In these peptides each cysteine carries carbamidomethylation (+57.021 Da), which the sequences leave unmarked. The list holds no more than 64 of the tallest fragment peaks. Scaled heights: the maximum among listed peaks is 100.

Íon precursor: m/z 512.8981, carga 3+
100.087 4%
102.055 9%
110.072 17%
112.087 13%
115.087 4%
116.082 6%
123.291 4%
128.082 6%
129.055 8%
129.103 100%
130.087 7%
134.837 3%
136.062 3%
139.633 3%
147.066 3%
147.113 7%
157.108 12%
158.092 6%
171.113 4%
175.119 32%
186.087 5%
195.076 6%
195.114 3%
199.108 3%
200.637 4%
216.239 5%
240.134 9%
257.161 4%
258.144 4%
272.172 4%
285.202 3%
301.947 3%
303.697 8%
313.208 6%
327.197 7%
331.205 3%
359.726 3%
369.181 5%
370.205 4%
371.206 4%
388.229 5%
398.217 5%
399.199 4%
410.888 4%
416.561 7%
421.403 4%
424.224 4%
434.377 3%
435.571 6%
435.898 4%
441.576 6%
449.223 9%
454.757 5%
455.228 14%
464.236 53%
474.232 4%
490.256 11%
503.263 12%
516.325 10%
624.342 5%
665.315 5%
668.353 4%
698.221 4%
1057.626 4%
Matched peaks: -
Best hit: no confident match
Precursor neutral mass: 1535.672 Da

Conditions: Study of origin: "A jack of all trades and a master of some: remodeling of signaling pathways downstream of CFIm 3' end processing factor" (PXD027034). The sample was taken from Homo sapiens. Recorded for this sample: material: cultured cells (cell line). Instrument of acquisition: Q Exactive HF.